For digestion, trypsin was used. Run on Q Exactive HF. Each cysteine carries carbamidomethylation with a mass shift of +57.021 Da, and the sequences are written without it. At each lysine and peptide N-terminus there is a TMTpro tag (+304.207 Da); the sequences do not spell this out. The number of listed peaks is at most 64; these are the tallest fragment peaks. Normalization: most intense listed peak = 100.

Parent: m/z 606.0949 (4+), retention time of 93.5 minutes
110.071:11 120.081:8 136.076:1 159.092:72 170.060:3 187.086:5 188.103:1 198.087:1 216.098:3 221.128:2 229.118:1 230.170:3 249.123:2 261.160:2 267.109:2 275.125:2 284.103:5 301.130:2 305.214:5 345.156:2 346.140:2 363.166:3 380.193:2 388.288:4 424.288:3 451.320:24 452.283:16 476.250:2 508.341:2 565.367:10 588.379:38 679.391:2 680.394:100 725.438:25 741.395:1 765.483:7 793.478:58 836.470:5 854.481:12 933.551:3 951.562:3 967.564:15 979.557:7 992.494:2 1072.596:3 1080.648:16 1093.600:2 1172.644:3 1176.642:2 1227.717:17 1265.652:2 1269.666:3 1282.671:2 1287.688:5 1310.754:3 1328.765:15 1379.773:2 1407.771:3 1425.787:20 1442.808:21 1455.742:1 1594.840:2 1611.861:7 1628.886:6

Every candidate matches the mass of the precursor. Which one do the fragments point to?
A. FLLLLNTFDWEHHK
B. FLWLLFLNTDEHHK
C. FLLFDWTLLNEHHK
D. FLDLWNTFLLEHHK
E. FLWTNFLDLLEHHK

D

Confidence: 99%
Assigned peaks:
110.07	immonium H
120.08	immonium F
159.09	immonium W
188.10	internal-NT-CO
198.09	internal-NT-H2O
216.10	internal-NT
221.13	internal-TF-CO
229.12	internal-LD
249.12	internal-TF
261.16	internal-FL
267.11	internal-EH
275.13	internal-HH
301.13	internal-WN
305.21	whole tag
345.16	internal-NTF-H2O
363.17	internal-NTF
380.19	internal-LEH
424.29	a1
451.32	y1
452.28	b1
476.25	internal-NTFL
565.37	b2
588.38	y2
680.39	b3
725.44	y3
765.48	a4
793.48	b4
836.47	y4-H2O
854.48	y4
951.56	a5
967.56	y5
979.56	b5
1080.65	y6
1093.60	b6
1176.64	b7-H2O
1227.72	y7
1310.75	y8-H2O
1328.77	y8
1425.79	y9-NH3
1442.81	y9
1611.86	y10-NH3
1628.89	y10